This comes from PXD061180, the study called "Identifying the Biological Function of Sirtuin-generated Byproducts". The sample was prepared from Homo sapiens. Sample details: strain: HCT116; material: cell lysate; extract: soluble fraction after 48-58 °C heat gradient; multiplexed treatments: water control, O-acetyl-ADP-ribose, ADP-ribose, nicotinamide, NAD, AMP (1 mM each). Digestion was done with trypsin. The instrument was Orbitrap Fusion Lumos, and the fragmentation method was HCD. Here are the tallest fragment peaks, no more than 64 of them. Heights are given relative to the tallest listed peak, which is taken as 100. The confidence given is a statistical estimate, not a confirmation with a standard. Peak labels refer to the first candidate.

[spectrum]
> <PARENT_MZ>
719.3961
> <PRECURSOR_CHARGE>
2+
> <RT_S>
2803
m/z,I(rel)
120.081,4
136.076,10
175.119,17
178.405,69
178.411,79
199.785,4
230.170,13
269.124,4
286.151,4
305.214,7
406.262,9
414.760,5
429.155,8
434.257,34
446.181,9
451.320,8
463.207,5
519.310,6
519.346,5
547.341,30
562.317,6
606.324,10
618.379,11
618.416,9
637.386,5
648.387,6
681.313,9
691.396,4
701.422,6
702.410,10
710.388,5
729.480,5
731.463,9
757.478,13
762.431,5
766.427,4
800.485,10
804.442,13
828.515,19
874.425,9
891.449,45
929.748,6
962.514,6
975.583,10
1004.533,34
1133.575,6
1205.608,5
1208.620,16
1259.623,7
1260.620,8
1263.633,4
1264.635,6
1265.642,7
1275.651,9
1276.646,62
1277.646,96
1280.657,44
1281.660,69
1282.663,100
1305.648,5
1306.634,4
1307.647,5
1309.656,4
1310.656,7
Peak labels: 120.081 is imm. F, 175.119 is y(1), 286.151 is y(2)-NH3, 305.214 is intact tag, 406.262 is a(1), 434.257 is b(1), 446.181 is y(3)-NH3, 463.207 is y(3), 519.346 is a(2), 547.341 is b(2), 681.313 is y(5), 710.388 is precursor-H2O²⁺, 729.480 is a(4), 757.478 is b(4), 828.515 is b(5), 874.425 is y(7)-NH3, 891.449 is y(7), 975.583 is b(6), 1004.533 is y(8)
Matches:
  (tmtpro)-ELPIAFC(cam)QR | confident
Modifications: a TMTpro tag on the N-terminus and carbamidomethylation on C7; Theoretical neutral mass: 1436.7771 Da; Bonds covered: 6 of 8; Protein match: 1,25-dihydroxyvitamin D(3) 24-hydroxylase, mitochondrial (CYP24A1, Q07973); Protein's organism: Homo sapiens; Order not fixed by the main ion series: P3-I4, C7-Q8